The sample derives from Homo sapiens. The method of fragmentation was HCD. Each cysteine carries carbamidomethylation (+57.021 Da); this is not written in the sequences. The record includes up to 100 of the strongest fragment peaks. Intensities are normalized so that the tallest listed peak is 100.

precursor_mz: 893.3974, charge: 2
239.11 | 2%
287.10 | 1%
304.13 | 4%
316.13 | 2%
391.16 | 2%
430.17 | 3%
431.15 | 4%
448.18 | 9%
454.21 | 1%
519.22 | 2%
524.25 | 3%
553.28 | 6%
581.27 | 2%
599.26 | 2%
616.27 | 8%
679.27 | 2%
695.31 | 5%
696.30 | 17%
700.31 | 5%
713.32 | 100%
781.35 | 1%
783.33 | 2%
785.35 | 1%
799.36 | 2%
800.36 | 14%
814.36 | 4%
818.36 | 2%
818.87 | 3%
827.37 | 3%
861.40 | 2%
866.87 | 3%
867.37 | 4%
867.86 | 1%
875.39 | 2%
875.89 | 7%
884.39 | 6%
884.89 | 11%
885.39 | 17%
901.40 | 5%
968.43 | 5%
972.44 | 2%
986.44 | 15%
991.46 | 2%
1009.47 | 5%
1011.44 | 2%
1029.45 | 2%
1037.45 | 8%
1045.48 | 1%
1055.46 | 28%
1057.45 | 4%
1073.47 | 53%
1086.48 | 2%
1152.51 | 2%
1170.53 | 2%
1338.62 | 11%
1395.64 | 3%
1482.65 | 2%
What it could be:
1. THTNVM[Oxidation]NATSPPAGSNGN - confident
Modified residues: oxidation on M6; Theoretical neutral mass: 1784.7748 Da; Share of listed intensity explained: 90%; Backbone bonds with an ion: 14 of 17; Organism: Homo sapiens; Measured neutral mass: 1784.780 Da
Ions assigned: b_2 239.11; y_3-NH3 287.10; y_3 304.13; GSNG internal 316.13; y_4 391.16; y_5-H2O 430.17; y_5-NH3 431.15; y_5 448.18; b_4 454.21; y_6 519.22; PPAGSN internal 524.25; b_5 553.28; y_7 616.27; y_8-H2O 695.31; y_8-NH3 696.30; b_6 700.31; y_8 713.32; y_9-NH3 783.33; y_9 800.36; b_7 814.36; b_17-H2O^2+ 818.36; b_17-H2O^2+ isotope 818.87; b_17^2+ 827.37; prec-CH4SO^2+ 861.40; b_8-H2O 867.37; prec-H2O^2+ 884.39; prec-NH3^2+ 884.89; b_8 885.39; y_10 901.40; b_9-H2O 968.43; y_11 972.44; b_9 986.44; b_10-CH4SO 1009.47; a_10 1045.48; b_10-H2O 1055.46; b_10 1073.47; y_12 1086.48; b_11-H2O 1152.51; b_11 1170.53; b_13 1338.62; b_14 1395.64; b_15 1482.65